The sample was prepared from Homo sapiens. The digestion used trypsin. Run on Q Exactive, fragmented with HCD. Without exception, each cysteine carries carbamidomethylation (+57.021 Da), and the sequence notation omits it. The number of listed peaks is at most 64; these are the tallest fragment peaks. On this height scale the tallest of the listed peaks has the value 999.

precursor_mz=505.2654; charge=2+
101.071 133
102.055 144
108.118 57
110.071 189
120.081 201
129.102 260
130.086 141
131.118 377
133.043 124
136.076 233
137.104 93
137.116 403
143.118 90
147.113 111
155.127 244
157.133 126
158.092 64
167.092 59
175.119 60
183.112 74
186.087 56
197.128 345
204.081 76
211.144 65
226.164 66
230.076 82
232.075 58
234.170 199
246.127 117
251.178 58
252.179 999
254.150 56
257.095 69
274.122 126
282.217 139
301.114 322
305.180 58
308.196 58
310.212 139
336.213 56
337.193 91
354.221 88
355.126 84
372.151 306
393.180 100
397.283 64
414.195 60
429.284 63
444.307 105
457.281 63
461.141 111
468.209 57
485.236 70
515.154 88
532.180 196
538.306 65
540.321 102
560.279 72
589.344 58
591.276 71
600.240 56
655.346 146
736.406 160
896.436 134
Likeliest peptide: ICANDAIPK[Label:13C(6)15N(2)], near certain
Modified residues: a heavy SILAC label on K9
Theoretical neutral mass: 1008.5154 Da
Precursor error: +0.9 ppm
Matched intensity: 38%
Protein: Translation machinery-associated protein 16 (TMA16, Q96EY4)
Residues: 161-169
Organism: Homo sapiens
Observed mass: 1008.516 Da
Ion assignments:
mz,ion
252.179,y2
137.116,y1-H2O
301.114,internal AND
372.151,internal ANDA
155.127,y1
234.170,y2-H2O
736.406,y7
896.436,y8
274.122,b2
133.043,imm(C(cam))
246.127,a2
461.141,internal CAND
414.195,internal NDAI